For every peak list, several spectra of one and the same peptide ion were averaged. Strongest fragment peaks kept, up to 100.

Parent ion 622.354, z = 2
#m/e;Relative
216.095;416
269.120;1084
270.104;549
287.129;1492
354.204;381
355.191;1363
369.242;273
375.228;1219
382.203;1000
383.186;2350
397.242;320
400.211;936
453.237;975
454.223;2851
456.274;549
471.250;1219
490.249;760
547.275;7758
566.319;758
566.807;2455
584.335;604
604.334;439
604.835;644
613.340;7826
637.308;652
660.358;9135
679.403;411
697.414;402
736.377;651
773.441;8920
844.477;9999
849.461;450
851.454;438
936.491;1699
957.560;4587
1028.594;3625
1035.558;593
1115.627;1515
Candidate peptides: {"QSALALLGDLSR": "99%"}
Monoisotopic mass: 1242.6932 Da
Backbone bonds with an ion: 8 of 11
Identified fragments: {"375.228": "y3", "547.275": "y5", "660.358": "y6", "773.441": "y7", "844.477": "y8", "957.560": "y9", "1028.594": "y10", "1115.627": "y11", "216.095": "b2", "287.129": "b3", "400.211": "b4", "471.250": "b5", "584.335": "b6", "697.414": "b7", "269.120": "b3-H2O", "270.104": "b3-NH3", "382.203": "b4-H2O", "383.186": "b4-NH3", "453.237": "b5-H2O", "454.223": "b5-NH3", "566.319": "b6-H2O", "679.403": "b7-H2O", "851.454": "b9-H2O", "613.340": "precursor-H2O++", "369.242": "internal ALAL"}

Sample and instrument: The sample analysed here came from Zea mays. Fragmentation by CID.